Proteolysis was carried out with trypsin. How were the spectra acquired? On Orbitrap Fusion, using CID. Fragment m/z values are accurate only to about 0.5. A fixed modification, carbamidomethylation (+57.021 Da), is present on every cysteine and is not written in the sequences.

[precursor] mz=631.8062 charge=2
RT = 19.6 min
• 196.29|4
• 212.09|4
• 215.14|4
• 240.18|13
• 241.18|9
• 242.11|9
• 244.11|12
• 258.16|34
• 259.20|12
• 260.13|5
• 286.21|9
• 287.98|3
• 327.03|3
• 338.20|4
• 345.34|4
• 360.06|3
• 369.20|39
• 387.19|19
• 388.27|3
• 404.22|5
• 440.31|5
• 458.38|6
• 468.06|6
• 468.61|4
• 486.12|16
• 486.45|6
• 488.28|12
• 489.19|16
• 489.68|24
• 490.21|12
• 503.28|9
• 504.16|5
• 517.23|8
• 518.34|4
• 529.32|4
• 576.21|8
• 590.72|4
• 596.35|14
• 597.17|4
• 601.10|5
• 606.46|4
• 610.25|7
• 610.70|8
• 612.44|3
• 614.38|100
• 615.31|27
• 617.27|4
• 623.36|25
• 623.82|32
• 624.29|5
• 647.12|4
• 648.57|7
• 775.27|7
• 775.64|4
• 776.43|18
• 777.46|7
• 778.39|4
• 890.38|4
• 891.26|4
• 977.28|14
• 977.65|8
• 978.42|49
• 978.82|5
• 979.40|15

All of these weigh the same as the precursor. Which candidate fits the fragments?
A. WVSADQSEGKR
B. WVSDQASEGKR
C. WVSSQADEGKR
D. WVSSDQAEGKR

WVSDQASEGKR, candidate B.

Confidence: 0.99
Explained peaks: 489.19 (y4), 576.21 (y5), 890.38 (y8), 977.28 (y9), 286.21 (b2), 488.28 (b4), 258.16 (a2), 345.34 (a3)